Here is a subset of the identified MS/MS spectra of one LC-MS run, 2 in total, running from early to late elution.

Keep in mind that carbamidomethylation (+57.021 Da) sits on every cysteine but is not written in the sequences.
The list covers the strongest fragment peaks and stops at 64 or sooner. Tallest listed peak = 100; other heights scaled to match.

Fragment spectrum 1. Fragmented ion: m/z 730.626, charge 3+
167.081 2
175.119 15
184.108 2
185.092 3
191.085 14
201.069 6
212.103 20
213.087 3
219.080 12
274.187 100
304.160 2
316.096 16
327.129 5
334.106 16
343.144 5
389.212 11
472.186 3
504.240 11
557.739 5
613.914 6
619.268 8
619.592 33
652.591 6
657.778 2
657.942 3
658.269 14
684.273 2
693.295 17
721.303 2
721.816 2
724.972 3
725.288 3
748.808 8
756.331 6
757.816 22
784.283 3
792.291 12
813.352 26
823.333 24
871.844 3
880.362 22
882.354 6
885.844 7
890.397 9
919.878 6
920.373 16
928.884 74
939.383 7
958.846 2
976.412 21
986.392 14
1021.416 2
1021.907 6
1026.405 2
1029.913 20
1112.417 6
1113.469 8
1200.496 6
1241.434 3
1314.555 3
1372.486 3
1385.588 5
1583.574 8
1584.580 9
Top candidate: MSDPNMEANSHYGHN(deam)DDVR (confidence 99%)
Modifications: deamidation on N15; Matched intensity: 81%; From protein: Platelet endothelial cell adhesion molecule (PECAM1, P16284)
Ion assignments:
m/z 175.119: y1
m/z 274.187: y2
m/z 389.212: y3
m/z 504.240: y4
m/z 619.268: y5
m/z 756.331: y6
m/z 813.352: y7
m/z 976.412: y8
m/z 1113.469: y9
m/z 1200.496: y10
m/z 1314.555: y11
m/z 657.778: y11(2+)
m/z 1385.588: y12
m/z 693.295: y12(2+)
m/z 757.816: y13(2+)
m/z 823.333: y14(2+)
m/z 880.362: y15(2+)
m/z 928.884: y16(2+)
m/z 619.592: y16(3+)
m/z 986.392: y17(2+)
m/z 1029.913: y18(2+)
m/z 219.080: b2
m/z 334.106: b3
m/z 958.846: b17(2+)
m/z 748.808: y13-H2O(2+)
m/z 871.844: y15-NH3(2+)
m/z 919.878: y16-H2O(2+)
m/z 920.373: y16-NH3(2+)
m/z 201.069: b2-H2O
m/z 316.096: b3-H2O
m/z 191.085: a2
m/z 184.108: PN-CO internal
m/z 185.092: DP-CO internal
m/z 212.103: PN internal
m/z 213.087: DP internal
m/z 327.129: DPN internal
m/z 343.144: PNM internal
m/z 472.186: PNME internal

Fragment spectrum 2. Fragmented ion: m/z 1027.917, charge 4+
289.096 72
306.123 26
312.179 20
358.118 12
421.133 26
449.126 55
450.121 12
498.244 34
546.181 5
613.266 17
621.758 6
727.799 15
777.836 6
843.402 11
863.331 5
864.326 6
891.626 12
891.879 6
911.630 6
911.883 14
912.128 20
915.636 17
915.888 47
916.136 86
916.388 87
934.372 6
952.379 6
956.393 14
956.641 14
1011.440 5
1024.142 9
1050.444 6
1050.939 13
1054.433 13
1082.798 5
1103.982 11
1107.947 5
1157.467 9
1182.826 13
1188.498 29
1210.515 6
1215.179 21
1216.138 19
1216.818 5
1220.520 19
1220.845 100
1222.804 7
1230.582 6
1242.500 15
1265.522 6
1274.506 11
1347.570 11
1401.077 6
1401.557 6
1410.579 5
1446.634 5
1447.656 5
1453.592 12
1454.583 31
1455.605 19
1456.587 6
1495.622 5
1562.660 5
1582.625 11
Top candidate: CGACPPGYSGNGIQCTDVDECKEVPDACFNHN(deam)GEHR (confidence 90%)
Modifications: deamidation on N32; Matched intensity: 45%; From protein: Thrombospondin-1 (THBS1, P07996)
Ion assignments:
m/z 312.179: y2
m/z 498.244: y4
m/z 613.266: y5
m/z 1011.440: y8
m/z 1242.500: y10
m/z 621.758: y10(2+)
m/z 1454.583: y12
m/z 727.799: y12(2+)
m/z 1050.444: y17(2+)
m/z 1107.947: y18(2+)
m/z 1157.467: y19(2+)
m/z 1265.522: y21(2+)
m/z 1082.798: y28(3+)
m/z 1188.498: y31(3+)
m/z 1220.845: y32(3+)
m/z 289.096: b3
m/z 449.126: b4
m/z 546.181: b5
m/z 863.331: b8
m/z 1401.077: y23-NH3(2+)
m/z 1274.506: b13-NH3
m/z 1401.557: b14-H2O
m/z 421.133: a4
m/z 1050.939: y17(2+) iso1

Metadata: Taxon: Homo sapiens. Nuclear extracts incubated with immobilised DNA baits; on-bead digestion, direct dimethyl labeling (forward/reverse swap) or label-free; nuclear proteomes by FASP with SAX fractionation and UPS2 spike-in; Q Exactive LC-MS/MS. Sample conditions: material: peripheral blood mononuclear cell nuclear extract; treatment: none (nuclear proteome); extract: nuclear extract, FASP digest; method: label-free, SAX fractionation; fraction: SAX pH 4. The proteins were cleaved with trypsin. Method used for fragmentation: HCD.